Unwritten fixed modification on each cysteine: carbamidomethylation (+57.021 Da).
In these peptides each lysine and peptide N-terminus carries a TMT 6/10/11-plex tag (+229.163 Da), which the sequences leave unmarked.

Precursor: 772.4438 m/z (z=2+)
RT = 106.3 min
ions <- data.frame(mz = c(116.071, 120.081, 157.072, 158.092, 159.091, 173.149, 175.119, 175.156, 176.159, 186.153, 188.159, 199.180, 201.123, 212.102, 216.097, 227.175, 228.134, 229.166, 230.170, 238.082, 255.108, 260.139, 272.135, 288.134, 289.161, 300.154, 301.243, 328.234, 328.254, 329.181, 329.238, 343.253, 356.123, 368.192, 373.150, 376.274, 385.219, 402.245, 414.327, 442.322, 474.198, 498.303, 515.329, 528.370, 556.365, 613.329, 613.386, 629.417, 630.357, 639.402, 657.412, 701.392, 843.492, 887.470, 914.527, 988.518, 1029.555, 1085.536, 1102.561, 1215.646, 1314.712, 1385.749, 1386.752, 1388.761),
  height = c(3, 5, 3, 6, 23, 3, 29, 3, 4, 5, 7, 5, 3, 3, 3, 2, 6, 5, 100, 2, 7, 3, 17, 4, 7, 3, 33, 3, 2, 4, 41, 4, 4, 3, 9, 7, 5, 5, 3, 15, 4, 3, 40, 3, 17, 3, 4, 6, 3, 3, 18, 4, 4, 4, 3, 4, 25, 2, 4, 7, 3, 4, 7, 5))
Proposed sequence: VINTWADIINR (confidence 99%)
Elemental formula: C67[13C]4H115N18[15N]O19
Calculated mass: 1542.8721 Da
Precursor error: +0.6 ppm
Intensity explained: 83%
Measured neutral mass: 1542.873 Da
Order taken from the database: none
What each peak is: 230.170: whole tag | 329.238: b1 | 515.329: y4 | 301.243: a1 | 175.119: y1 | 1029.555: b7 | 159.091: imm(W) | 657.412: b4 | 272.135: y2-NH3 | 556.365: b3 | 442.322: b2 | 373.150: WAD internal | 1215.646: y10 | 289.161: y2 | 228.134: IN internal | 158.092: y1-NH3 | 629.417: a4 | 199.180: II-CO internal | 402.245: y3 | 385.219: y3-NH3 | 1102.561: y9 | 843.492: b5 | 887.470: y7 | 288.134: TW internal | 474.198: TWAD internal | 701.392: y6 | 988.518: y8 | 329.181: INT internal | 414.327: a2 | 300.154: ADI internal | 639.402: b4-H2O | 498.303: y4-NH3 | 630.357: y5 | 216.097: NT internal | 914.527: b6 | 613.329: y5-NH3 | 528.370: a3 | 260.139: TW-CO internal | 1085.536: y9-NH3 | 227.175: II internal

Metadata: For digestion, trypsin was used. Fragmentation by HCD; spectra measured on Q Exactive.